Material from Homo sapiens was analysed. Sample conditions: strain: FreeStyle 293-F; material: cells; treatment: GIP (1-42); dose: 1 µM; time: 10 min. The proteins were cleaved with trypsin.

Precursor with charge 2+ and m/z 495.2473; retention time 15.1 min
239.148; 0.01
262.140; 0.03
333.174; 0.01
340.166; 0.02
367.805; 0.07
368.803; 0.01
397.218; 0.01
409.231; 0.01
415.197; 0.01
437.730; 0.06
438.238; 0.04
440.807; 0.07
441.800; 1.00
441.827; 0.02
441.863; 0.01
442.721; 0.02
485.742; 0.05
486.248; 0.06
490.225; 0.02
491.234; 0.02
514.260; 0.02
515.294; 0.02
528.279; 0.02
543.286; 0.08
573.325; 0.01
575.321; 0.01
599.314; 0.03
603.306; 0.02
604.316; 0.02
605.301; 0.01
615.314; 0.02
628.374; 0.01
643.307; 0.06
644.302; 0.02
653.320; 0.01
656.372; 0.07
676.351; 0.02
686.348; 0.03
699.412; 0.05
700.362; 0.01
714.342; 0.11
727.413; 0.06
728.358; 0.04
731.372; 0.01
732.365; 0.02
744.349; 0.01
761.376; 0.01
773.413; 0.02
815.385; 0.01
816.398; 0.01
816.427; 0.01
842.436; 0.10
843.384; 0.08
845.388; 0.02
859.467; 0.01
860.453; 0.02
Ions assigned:
- 603.306: y_5
- 732.365: y_6 +E
- 643.307: b_5
- 714.342: b_6 +A
- 843.384: b_7 +E
- 615.314: a_5
- 686.348: a_6
- 815.385: a_7
- 486.248: prec-H2O(2+)
Proposed peptide: (+57.02)-ISEQQAEK 0.40 or anything else 0.60